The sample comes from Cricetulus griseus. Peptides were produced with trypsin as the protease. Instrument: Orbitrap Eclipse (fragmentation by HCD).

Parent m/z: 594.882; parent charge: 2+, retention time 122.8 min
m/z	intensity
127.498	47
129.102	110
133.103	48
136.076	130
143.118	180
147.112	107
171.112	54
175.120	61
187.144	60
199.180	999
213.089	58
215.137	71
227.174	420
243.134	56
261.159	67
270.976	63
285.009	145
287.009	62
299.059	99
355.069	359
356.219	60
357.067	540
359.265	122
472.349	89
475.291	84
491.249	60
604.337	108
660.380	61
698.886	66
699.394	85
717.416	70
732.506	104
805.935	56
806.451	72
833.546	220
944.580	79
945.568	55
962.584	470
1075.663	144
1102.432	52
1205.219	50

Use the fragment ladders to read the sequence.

Neutral mass 1187.749 Da (precursor m/z 594.882, 2+).

The y series is read from the C-terminus and starts from water plus a proton (19.018):
y1 147.112: +128.094 = K
y3 359.265: +212.153 = possibly L/I + V (order not shown)
y4 472.349: +113.084 = L/I
y6 732.506: +260.157 = possibly F + L/I (order not shown)
y7 833.546: +101.040 = T
y8 962.584: +129.038 = E
y9 1075.663: +113.079 = L/I
The whole peptide (MH+) lies 113.09 above the last y ion, matching L/I

b ions: N-terminus first, starting mass one proton (1.007):
b2 227.174: +226.167 = tentatively L/I + L/I
b3 356.219: +129.045 = E
b5 604.337: +248.118 = possibly F + T (order not shown)
b6 717.416: +113.079 = L/I

From b 604.337, y 732.506 and the neutral mass: 147.08 = F

Result: LLETFLL[gap 212.153]K, incomplete where a mass is shown. L is written for L/I.

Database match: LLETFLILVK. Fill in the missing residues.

LV weighs 212.152, for the gap of 212.153.
Peptide mass: 1187.753 Da (calculated).

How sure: near certain
Assigned peaks: 129.102 = y(1)-H2O; 147.112 = y(1); 199.180 = a(2); 215.137 = LE-CO internal; 227.174 = b(2); 243.134 = LE internal; 261.159 = FL internal; 356.219 = b(3); 359.265 = y(3); 472.349 = y(4); 475.291 = TFLI internal; 491.249 = LETF internal; 604.337 = b(5); 699.394 = b(6)-H2O; 717.416 = b(6); 732.506 = y(6); 833.546 = y(7); 944.580 = y(8)-H2O; 945.568 = y(8)-NH3; 962.584 = y(8); 1075.663 = y(9)